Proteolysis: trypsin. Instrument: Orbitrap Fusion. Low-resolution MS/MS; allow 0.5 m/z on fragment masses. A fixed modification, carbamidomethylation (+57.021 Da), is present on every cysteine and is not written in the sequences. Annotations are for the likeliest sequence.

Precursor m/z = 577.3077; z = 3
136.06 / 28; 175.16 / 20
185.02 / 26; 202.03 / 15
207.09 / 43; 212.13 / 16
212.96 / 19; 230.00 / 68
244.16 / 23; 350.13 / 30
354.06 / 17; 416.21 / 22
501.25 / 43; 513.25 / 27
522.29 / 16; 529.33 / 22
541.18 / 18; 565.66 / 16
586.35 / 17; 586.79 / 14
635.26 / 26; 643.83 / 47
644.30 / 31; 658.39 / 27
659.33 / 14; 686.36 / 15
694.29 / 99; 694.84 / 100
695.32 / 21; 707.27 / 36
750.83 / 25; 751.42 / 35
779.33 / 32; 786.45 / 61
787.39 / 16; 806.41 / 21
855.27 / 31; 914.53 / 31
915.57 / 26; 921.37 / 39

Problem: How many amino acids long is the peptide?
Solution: The peptide has 14 residues.

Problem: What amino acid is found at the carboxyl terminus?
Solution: Arginine, i.e. R.

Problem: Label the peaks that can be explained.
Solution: 175.16 is y1+, 416.21 is y3+, 529.33 is y4+, 658.39 is y5+, 786.45 is y6+, 914.53 is y7+, 522.29 is y8++, 586.35 is y9++, 643.83 is y10++, 694.84 is y11++, 751.42 is y12++, 501.25 is y12+++, 230.00 is b2+, 212.96 is b2-NH3+, 541.18 is b5-H2O+, 202.03 is a2+, 659.33 is y5+ isotope, 787.39 is y6+ isotope

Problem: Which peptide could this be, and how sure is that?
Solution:
1. DNLTDEQKQELLKR: high, 99%

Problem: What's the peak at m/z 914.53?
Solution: m/z 914.53, ion y7+, the last 7 residues (KQELLKR), charge 1+.

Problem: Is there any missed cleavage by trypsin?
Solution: Missed after K8 and K13; count 2.